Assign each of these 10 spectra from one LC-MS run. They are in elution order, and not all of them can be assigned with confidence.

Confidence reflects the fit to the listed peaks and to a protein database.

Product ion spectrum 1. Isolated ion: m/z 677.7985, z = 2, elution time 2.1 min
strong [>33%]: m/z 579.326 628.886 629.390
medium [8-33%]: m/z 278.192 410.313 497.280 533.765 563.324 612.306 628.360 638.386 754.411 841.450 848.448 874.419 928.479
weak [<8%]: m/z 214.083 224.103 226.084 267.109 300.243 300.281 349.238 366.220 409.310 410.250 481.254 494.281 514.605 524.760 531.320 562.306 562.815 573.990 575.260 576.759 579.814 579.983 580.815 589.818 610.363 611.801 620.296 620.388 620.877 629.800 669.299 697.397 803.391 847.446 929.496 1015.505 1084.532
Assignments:
410.25,y4
497.28,y5 +S
610.36,y6 +L
697.40,y7 +S
754.41,y8 +G
841.45,y9 +S
928.48,y10 +S
1015.51,y11 +S
1084.53,y12-H3PO4
669.30,parent-NH3^2
Putative IDs:
  ATS(+79.97)SSSGSLSATGR(+6.02), leaning
  AT(+79.97)SSSSGSLSATGR(+6.02), doubtful
  ATSS(+79.97)SSGSLSATGR(+6.02), doubtful

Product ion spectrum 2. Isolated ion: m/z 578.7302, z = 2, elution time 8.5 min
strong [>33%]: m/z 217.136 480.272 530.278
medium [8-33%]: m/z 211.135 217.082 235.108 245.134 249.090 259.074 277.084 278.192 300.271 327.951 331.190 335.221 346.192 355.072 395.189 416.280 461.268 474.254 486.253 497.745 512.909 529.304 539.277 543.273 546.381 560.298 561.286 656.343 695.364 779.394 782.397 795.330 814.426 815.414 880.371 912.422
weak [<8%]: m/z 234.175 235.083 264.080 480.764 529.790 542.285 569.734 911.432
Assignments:
335.22,y3 +PSK(+4.03)
880.37,y8
277.08,b2 +M(+15.99)E
461.27,y5-H3PO4
695.36,y7-H3PO4
782.40,y8-H3PO4
911.43,y9-H3PO4
259.07,b2-H2O
249.09,a2
569.73,parent-H2O^2
Putative IDs:
  M(+15.99)ESSFGS(+79.97)PSK(+4.03), tentative

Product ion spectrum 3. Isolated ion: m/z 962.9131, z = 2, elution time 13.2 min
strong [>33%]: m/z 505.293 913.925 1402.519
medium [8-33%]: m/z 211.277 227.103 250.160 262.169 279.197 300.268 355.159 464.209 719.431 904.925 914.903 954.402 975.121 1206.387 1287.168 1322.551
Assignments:
279.20,y2 +QK(+4.03)
505.29,y4 +PE
719.43,y6 +LT
250.16,b2 +SR(+6.02)
1206.39,b10
262.17,y2-NH3
1322.55,b12-H3PO4
1402.52,b12-H2O
913.93,parent-H3PO4^2
954.40,parent-NH3^2
227.10,PE internal
355.16,PEQ internal
Putative IDs:
  SR(+6.02)S(+79.97)SNNDDEDLTPEQK(+4.03), tentative
  SR(+6.02)SS(+79.97)NNDDEDLTPEQK(+4.03), doubtful

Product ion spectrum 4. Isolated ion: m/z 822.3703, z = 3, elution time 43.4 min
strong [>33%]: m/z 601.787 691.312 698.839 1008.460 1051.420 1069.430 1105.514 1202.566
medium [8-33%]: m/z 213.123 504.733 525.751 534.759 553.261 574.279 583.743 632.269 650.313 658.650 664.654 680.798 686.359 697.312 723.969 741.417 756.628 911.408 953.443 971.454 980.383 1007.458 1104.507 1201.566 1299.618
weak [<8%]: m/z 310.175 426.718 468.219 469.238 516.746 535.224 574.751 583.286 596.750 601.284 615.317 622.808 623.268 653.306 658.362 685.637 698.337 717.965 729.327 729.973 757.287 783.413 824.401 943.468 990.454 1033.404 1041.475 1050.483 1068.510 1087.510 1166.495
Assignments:
469.24,y4
911.41,y8
1008.46,y9 +P
504.73,y9^2
1105.51,y10 +P
553.26,y10^2
1202.57,y11 +P
601.79,y11^2
1299.62,y12 +P
650.31,y12^2
698.84,y13^2 +P
1069.43,b9
583.74,b10^2 +P
632.27,b11^2 +P
680.80,b12^2 +P
729.33,b13^2 +P
990.45,y9-H2O
1087.51,y10-H2O
980.38,b8-H2O
971.45,b9-H3PO4
1051.42,b9-H2O
1068.51,b10-H3PO4
534.76,b10-H3PO4^2
583.29,b11-H3PO4^2
623.27,b11-H2O^2
615.32,PPR(+6.02)EE internal
686.36,PPR(+6.02)EEA internal
Putative IDs:
  ESS(+79.97)PPR(+6.02)EEAPPPPPPTEDSC(+57.02)AK(+4.03), leaning
  ES(+79.97)SPPR(+6.02)EEAPPPPPPTEDSC(+57.02)AK(+4.03), doubtful

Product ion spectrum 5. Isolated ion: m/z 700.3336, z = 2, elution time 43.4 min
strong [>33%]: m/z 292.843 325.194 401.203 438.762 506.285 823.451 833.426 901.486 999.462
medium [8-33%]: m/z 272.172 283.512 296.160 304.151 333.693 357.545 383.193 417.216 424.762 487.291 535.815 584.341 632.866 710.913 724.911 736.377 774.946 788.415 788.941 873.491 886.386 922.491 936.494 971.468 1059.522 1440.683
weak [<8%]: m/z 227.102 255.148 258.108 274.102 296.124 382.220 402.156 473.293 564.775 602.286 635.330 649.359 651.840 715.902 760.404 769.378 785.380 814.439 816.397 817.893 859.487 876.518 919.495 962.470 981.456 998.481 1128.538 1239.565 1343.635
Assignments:
304.15,y3 +PTS
401.20,y4 +P
886.39,b7
999.46,b8 +L
383.19,y4-H2O
473.29,b4-H3PO4
788.42,b7-H3PO4
901.49,b8-H3PO4
981.46,b8-H2O
971.47,a8
296.16,PPT internal
Putative IDs:
  LR(+6.02)QS(+79.97)GEELPPTS, leaning

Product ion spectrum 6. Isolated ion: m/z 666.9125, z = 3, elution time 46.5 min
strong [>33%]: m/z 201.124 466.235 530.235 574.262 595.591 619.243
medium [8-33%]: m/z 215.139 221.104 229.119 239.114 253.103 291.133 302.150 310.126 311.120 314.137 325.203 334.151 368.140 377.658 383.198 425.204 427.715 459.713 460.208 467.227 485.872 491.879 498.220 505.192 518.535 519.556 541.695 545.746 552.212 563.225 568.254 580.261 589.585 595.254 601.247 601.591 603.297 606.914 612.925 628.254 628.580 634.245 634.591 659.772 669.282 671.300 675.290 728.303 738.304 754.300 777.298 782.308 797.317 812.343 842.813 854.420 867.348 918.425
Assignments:
383.20,y3 +SDR(+6.02)
530.24,y4 +M(+15.99)
334.15,y5^2 +H
229.12,b2 +DL
467.23,b4 +TH
669.28,b6 +SD
466.24,y4-CH4SO
603.30,y5-CH4SO
302.15,y5-CH4SO^2
425.20,y7-H3PO4^2
738.30,b7-H2O
867.35,b8-H2O
201.12,a2
Putative IDs:
  DLTHSDSES(+79.97)S(+79.97)LHM(+15.99)SDR(+6.02), tentative
  DLTHSDS(+79.97)ESS(+79.97)LHM(+15.99)SDR(+6.02), doubtful

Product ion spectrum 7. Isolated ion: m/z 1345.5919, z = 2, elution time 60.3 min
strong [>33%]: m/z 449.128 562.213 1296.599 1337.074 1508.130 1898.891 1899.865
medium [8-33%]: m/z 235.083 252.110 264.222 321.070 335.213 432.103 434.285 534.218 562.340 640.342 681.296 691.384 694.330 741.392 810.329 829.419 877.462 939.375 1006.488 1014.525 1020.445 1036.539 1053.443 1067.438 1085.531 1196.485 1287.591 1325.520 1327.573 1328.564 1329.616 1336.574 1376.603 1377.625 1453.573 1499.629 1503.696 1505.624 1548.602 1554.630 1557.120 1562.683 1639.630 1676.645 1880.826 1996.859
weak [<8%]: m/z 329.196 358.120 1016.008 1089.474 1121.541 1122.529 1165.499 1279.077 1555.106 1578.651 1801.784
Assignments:
264.22,y2 +IK(+4.03)
640.34,y6
741.39,y7 +T
1014.53,y10 +SSV
1996.86,y20
1121.54,y22^2 +LK(+4.03)
321.07,b2 +C(+57.02)C(+57.02)
449.13,b3 +Q
562.21,b4 +L
694.33,b5 +K(+4.03)
1020.45,b9
1676.65,b15
1898.89,y20-H3PO4
1016.01,y21-H3PO4^2
432.10,b3-NH3
1089.47,b10-H3PO4
534.22,a4
1296.60,parent-H3PO4^2
1336.57,parent-H2O^2
1337.07,parent-NH3^2
Putative IDs:
  C(+57.02)C(+57.02)QLK(+4.03)PGGDS(+79.97)SSSLDSSVTSSSDIK(+4.03), doubtful
  C(+57.02)C(+57.02)QLK(+4.03)PGGDSSSS(+79.97)LDSSVTSSSDIK(+4.03), doubtful
  C(+57.02)C(+57.02)QLK(+4.03)PGGDSSS(+79.97)SLDSSVTSSSDIK(+4.03), doubtful
  C(+57.02)C(+57.02)QLK(+4.03)PGGDSS(+79.97)SSLDSSVTSSSDIK(+4.03), doubtful

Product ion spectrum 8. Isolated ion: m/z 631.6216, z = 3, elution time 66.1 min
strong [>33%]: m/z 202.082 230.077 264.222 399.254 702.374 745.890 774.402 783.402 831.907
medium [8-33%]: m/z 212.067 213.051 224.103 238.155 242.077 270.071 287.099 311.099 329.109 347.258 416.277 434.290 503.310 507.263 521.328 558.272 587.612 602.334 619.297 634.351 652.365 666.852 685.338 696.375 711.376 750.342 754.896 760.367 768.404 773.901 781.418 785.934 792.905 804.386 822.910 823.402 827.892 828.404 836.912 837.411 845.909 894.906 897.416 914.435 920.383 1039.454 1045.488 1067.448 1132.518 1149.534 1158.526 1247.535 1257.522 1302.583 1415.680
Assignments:
264.22,y2 +LK(+4.03)
619.30,y5 +SST(+79.97)
750.34,y6 +M
897.42,y7 +F
760.37,y12^2
230.08,b2 +ND
287.10,b3 +G
347.26,y3-H3PO4
434.29,y4-H3PO4
521.33,y5-H3PO4
652.37,y6-H3PO4
711.38,y12-H3PO4^2
754.90,y13-H3PO4^2
783.40,y14-H3PO4^2
212.07,b2-H2O
213.05,b2-NH3
270.07,b3-NH3
1257.52,b11-NH3
202.08,a2
Putative IDs:
  NDGSAER(+6.02)PYFMSST(+79.97)LK(+4.03), tentative
  NDGSAER(+6.02)PYFMSS(+79.97)TLK(+4.03), doubtful
  NDGSAER(+6.02)PYFMS(+79.97)STLK(+4.03), doubtful

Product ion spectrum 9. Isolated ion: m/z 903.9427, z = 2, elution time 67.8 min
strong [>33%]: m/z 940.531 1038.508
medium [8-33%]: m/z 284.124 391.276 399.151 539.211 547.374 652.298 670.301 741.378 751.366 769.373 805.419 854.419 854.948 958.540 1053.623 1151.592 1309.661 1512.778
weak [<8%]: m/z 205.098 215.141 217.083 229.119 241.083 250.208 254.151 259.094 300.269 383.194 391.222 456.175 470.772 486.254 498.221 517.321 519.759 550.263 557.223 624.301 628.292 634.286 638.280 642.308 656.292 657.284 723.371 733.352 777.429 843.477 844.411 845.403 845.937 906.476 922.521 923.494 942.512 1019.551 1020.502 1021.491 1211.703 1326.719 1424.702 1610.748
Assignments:
391.28,y3 +PLR(+6.02)
844.41,y7
1038.51,y9 +PP
519.76,y9^2
1151.59,y10 +L
1309.66,y12 +GT
1424.70,y13 +D
1610.75,y15 +GE
854.42,y16^2 +P
254.15,b3 +VPG
383.19,b4 +E
498.22,b5 +D
656.29,b7 +GT
769.37,b8 +L
517.32,y5-H3PO4
843.48,y8-H3PO4
940.53,y9-H3PO4
1020.50,y9-H2O
1021.49,y9-NH3
470.77,y9-H3PO4^2
1053.62,y10-H3PO4
1211.70,y12-H3PO4
1326.72,y13-H3PO4
1512.78,y15-H3PO4
805.42,y16-H3PO4^2
845.40,y16-H2O^2
638.28,b7-H2O
751.37,b8-H2O
628.29,a7
741.38,a8
854.95,parent-H3PO4^2
215.14,TL internal
284.12,PGE internal
399.15,PGED internal
456.18,PGEDG internal
557.22,PGEDGT internal
Putative IDs:
  VPGEDGTLPPTQGS(+79.97)PLR(+6.02), confident

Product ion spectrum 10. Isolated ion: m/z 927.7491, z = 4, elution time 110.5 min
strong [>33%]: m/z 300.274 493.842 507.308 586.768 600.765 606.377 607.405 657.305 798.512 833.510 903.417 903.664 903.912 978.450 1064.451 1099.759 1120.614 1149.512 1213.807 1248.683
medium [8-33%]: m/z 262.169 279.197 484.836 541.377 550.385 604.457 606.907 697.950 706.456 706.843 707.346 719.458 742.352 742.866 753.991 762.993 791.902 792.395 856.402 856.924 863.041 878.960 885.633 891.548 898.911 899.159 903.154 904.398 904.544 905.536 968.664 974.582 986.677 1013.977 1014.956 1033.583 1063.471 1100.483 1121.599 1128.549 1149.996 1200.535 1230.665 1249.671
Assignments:
279.20,y2 +QK(+4.03)
507.31,y4 +DL
606.38,y5 +V
719.46,y6 +L
833.51,y7 +N
904.54,y8 +A
1033.58,y9 +E
1120.61,y10 +S
1248.68,y12 +GA
604.46,b5
885.63,b8 +PAL
986.68,b9 +T
493.84,b9^2
1099.76,b10 +I
550.39,b10^2
1213.81,b11 +N
607.41,b11^2
706.46,b13^2 +PT
762.99,b14^2 +I
798.51,b15^2 +A
863.04,b16^2 +E
891.55,b17^2 +G
1230.67,b23^2
262.17,y2-NH3
968.66,b9-H2O
484.84,b9-H2O^2
541.38,b10-H2O^2
697.95,b13-NH3^2
753.99,b14-H2O^2
974.58,b19-H3PO4^2
Putative IDs:
  R(+6.02)K(+4.03)PVLPALTINPTIAEGPS(+79.97)PTSEGASEANLVDLQK(+4.03), fairly confident
  R(+6.02)K(+4.03)PVLPALTINPTIAEGPSPTS(+79.97)EGASEANLVDLQK(+4.03), doubtful
  R(+6.02)K(+4.03)PVLPALTINPTIAEGPSPT(+79.97)SEGASEANLVDLQK(+4.03), doubtful

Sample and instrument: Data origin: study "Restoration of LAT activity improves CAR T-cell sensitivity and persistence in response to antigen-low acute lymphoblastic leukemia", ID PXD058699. The sample was obtained from Homo sapiens. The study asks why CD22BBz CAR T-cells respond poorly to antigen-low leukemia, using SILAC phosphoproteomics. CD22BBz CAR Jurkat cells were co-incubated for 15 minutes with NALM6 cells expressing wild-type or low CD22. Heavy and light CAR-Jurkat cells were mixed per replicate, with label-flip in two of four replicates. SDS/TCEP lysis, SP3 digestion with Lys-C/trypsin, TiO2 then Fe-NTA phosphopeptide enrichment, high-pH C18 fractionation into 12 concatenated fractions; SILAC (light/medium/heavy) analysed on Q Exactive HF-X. Sample details: strain: Jurkat (CD22BBz CAR clone) co-incubated with NALM6; material: cells; time: 15 min co-incubation; extract: phosphopeptides (TiO2 and Fe-NTA enrichment); fraction: high pH fraction 5. Proteins were digested with trypsin. Instrument = Q Exactive HF-X; fragmentation = HCD.